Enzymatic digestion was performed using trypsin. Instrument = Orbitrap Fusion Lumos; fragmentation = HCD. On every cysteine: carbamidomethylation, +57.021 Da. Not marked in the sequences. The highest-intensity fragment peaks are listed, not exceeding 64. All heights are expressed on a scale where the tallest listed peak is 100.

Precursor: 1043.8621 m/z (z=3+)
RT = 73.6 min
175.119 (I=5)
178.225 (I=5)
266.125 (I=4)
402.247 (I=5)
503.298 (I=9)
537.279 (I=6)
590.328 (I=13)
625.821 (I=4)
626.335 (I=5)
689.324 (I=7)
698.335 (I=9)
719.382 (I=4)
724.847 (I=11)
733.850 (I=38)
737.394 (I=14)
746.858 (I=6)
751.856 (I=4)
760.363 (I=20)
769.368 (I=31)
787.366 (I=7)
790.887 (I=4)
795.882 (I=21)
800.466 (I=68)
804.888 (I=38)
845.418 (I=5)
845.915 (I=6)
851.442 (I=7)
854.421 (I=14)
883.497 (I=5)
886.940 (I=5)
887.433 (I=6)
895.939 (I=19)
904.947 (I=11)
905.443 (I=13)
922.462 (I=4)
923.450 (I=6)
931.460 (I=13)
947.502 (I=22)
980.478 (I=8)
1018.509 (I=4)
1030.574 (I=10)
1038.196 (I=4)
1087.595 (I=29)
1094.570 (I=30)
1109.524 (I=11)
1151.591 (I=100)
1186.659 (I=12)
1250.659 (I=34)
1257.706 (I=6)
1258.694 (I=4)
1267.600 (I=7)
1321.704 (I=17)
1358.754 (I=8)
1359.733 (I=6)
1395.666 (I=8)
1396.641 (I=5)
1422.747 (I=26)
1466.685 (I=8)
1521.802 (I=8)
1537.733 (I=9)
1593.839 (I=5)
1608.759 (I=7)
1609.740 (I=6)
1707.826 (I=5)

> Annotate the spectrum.
y1 at 175.119 | b2 at 266.125 | y3 at 402.247 | y4 at 503.298 | b5 at 537.279 | y5 at 590.328 | b13-18^2 at 689.324 | b13^2 at 698.335 | b7-18 at 719.382 | b14-18^2 at 724.847 | b14^2 at 733.850 | b7 at 737.394 | b15-18^2 at 760.363 | b15^2 at 769.368 | b16-18^2 at 795.882 | y7 at 800.466 | b16^2 at 804.888 | b17-18^2 at 845.418 | b17-17^2 at 845.915 | b8 at 851.442 | b17^2 at 854.421 | y8-64 at 883.497 | b18-18^2 at 895.939 | b18^2 at 904.947 | b18^2+i at 905.443 | b19-18^2 at 931.460 | y8 at 947.502 | b9 at 980.478 | b21^2 at 1018.509 | y9-64 at 1030.574 | precursor-17^3 at 1038.196 | y10-64 at 1087.595 | y9 at 1094.570 | b10 at 1109.524 | y10 at 1151.591 | y11-64 at 1186.659 | y11 at 1250.659 | y12-64 at 1257.706 | b12 at 1267.600 | y12 at 1321.704 | y13-64 at 1358.754 | b13 at 1395.666 | y13 at 1422.747 | b14 at 1466.685 | y14 at 1521.802 | b15 at 1537.733 | b16 at 1608.759 | b17 at 1707.826

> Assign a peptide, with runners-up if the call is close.
HQGTITVNEEGTQAAAVTAVGFM[+15.9949]PLSTQVR - 99%

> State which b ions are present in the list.
b2, b5, b7, b8, b9, b10, b12, b13, b14, b15, b16, b17, b18 and b21.

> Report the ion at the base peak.
The peak at m/z 1151.591 is assigned to y10, which represents the last 10 residues (GFMPLSTQVR), charge 1+.

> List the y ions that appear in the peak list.
y1, y3, y4, y5, y7, y8, y9, y10, y11, y12, y13 and y14.

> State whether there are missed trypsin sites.
Zero.